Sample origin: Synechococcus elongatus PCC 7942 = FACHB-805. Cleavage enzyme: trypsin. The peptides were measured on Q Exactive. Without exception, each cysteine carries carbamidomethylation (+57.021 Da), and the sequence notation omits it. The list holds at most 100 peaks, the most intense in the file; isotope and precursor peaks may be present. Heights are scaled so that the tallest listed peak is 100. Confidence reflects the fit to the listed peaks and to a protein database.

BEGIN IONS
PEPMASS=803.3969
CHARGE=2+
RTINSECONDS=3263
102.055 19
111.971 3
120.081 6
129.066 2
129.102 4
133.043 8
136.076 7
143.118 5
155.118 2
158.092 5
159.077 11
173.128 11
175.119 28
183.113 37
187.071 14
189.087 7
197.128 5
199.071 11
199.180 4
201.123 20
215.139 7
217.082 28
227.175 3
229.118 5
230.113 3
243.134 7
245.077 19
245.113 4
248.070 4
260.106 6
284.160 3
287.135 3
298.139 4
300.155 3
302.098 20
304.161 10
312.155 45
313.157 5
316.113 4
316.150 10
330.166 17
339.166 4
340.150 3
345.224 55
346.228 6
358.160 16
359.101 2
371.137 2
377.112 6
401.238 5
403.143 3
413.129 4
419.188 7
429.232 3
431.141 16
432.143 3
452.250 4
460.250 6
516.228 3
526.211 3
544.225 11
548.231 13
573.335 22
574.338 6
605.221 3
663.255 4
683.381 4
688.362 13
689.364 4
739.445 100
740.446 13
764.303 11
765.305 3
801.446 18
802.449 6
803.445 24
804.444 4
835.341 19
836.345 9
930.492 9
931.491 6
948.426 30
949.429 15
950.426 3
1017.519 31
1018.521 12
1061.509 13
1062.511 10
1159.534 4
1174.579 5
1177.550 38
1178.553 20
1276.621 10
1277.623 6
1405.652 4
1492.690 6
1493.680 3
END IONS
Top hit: ISEVCSELDIDGLR [99%]
Elemental formula: C66H112N18O26S
Backbone bonds with an ion: 12 of 13
Source protein: Mg-protoporphyrin IX chelatase (Synpcc7942_0583, Q31QQ4)
Location: 276-289
Taxon: Synechococcus elongatus
Precursor neutral mass: 1604.779 Da
Annotation: 175.119 y1, 345.224 y3, 460.250 y4, 573.335 y5, 688.362 y6, 801.446 y7, 930.492 y8, 1017.519 y9, 1177.550 y10, 1276.621 y11, 1405.652 y12, 1492.690 y13, 201.123 b2, 330.166 b3, 429.232 b4, 158.092 y1-NH3, 1159.534 y10-H2O, 183.113 b2-H2O, 312.155 b3-H2O, 173.128 a2, 401.238 a4, 189.087 internal SE-CO, 199.071 internal SE-H2O, 215.139 internal EL-CO, 217.082 internal SE, 229.118 internal EV, 243.134 internal EL, 248.070 internal CS, 260.106 internal VC, 298.139 internal SEV-H2O, 316.150 internal SEV, 340.150 internal ELD-H2O, 358.160 internal ELD, 359.101 internal CSE-H2O, 377.112 internal CSE, 102.055 immonium E, 133.043 immonium C(cam), 313.157 b3-H2O isotope, 346.228 y3 isotope, 574.338 y5 isotope, 689.364 y6 isotope, 802.449 y7 isotope, 931.491 y8 isotope, 1018.521 y9 isotope, 1178.553 y10 isotope, 1277.623 y11 isotope